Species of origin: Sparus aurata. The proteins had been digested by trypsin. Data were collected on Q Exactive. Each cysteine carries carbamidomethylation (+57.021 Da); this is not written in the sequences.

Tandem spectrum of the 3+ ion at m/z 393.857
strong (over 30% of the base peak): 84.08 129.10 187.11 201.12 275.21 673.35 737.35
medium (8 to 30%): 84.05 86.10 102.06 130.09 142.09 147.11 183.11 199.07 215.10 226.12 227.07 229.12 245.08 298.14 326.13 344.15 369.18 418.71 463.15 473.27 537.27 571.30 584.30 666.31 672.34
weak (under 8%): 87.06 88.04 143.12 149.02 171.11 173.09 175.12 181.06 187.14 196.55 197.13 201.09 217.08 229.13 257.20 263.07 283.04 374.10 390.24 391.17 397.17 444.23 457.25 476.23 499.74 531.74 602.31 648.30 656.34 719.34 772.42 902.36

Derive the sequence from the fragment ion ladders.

The precursor m/z of 393.857 at charge 3+ translates to a neutral mass of 1178.549 Da.

y-ion ladder, read starting at the C-terminus, from H2O plus a proton (19.018):
y1 147.11: +128.09 = K
y2 275.21: +128.10 = K
y3 390.24: +115.03 = D
y4 537.27: +147.03 = M(+15.99)
y5 666.31: +129.04 = E
y6 737.35: +71.04 = A
Delta (MH+ - last y): 442.21 = a gap, left open

b series, read from the N-terminus, beginning at a proton (1.007):
b2 229.12: +228.11 = maybe D + L/I, or E + V, or M + P; order not shown
b3 344.15: +115.03 = D

From b 344.15, y 737.35 and the neutral mass: 99.06 = V

Combined: <gap 228.11>DVAEM(+15.99)DKK. These steps give only the mass of each gap.

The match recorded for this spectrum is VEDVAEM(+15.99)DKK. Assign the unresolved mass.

Gap 228.11 -> VE (228.111)
Total: 1178.549 Da calculated, 1178.549 Da from the precursor.

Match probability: 99%
What each peak is:
* 187.11 = y3-NH3++
* 201.12 = a2
* 737.35 = y6
* 129.10 = y1-H2O
* 673.35 = y6-CH4SO
* 275.21 = y2
* 84.08 = imm(K-NH3)
* 102.06 = imm(E)
* 147.11 = y1
* 215.10 = int. DV
* 245.08 = int. ED
* 227.07 = int. ED-H2O
* 229.12 = b2
* 84.05 = imm(E-H2O)
* 326.13 = b3-H2O
* 666.31 = y5
* 369.18 = y6++
* 130.09 = y1-NH3
* 537.27 = y4
* 344.15 = b3
* 463.15 = int. AEM(+15.99)D
* 418.71 = y7++
* 473.27 = y4-CH4SO
* 217.08 = int. ED-CO
* 263.07 = int. M(+15.99)D
* 602.31 = y5-CH4SO
* 201.09 = int. AE
* 390.24 = y3
* 648.30 = y5-H2O
* 476.23 = y8++
* 257.20 = y2-H2O
* 173.09 = int. AE-CO
* 772.42 = y7-CH4SO
* 531.74 = y9-H2O++
* 719.34 = y6-H2O
* 444.23 = y8-CH4SO++
* 171.11 = int. VA
* 88.04 = imm(D)
* 391.17 = int. M(+15.99)DK
* 143.12 = int. VA-CO